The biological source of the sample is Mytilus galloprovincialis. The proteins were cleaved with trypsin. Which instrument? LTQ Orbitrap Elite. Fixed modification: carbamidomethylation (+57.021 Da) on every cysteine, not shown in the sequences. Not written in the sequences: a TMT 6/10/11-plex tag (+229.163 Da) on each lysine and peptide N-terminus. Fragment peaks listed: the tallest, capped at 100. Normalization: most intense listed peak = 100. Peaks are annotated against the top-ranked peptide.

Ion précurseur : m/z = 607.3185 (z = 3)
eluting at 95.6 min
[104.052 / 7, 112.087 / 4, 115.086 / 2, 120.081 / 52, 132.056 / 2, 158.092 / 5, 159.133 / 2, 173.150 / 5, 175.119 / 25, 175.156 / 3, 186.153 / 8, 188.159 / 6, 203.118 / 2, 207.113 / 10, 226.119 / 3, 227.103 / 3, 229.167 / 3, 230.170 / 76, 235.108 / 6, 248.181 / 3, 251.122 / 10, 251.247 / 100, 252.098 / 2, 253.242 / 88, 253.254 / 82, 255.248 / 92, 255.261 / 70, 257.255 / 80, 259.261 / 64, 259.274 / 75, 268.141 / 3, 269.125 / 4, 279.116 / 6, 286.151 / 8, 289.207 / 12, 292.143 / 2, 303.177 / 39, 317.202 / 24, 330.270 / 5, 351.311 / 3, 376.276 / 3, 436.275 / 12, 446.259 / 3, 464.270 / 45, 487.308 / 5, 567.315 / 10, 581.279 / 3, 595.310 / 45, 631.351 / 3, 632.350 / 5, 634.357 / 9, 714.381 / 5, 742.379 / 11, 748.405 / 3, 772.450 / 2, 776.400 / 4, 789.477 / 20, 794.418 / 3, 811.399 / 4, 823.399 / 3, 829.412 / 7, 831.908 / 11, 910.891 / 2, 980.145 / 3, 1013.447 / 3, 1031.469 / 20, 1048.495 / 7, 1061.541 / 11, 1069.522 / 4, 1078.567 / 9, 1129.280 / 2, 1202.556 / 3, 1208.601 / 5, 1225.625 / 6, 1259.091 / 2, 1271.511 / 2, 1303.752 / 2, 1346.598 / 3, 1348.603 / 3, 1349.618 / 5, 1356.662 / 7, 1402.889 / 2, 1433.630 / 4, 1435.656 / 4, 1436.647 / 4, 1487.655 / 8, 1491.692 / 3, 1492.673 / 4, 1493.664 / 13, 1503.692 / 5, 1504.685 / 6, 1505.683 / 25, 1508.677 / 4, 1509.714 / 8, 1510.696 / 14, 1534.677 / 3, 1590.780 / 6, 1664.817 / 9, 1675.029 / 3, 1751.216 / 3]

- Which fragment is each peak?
  175.12 y(1) +R; 303.18 y(2) +Q; 789.48 y(4) +KE; 1078.57 y(7) +SSD; 1225.63 y(8) +F; 317.20 b(1) +S; 464.27 b(2) +F; 595.31 b(3) +M; 742.38 b(4) +F; 829.41 b(5) +S; 1031.47 b(7) +SD; 158.09 y(1)-NH3; 286.15 y(2)-NH3; 772.45 y(4)-NH3; 1061.54 y(7)-NH3; 1208.60 y(8)-NH3; 446.26 b(2)-H2O; 811.40 b(5)-H2O; 289.21 a(1); 436.28 a(2); 567.32 a(3); 714.38 a(4); 104.05 immonium M; 112.09 immonium R-NH3; 120.08 immonium F; 230.17 tag ion

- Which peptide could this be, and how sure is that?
  SFMFSSDKEQR
Est. probability: 99%

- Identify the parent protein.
  Vitellinogen open beta-sheet domain-containing protein (MGAL_10B011716, A0A8B6HL13), residues 2117 to 2127; number of other genes with the same peptide: 2.

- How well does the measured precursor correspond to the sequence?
  The m/z calculates to 607.3186, so the error is -0.2 ppm.

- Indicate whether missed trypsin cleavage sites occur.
  1, after K8.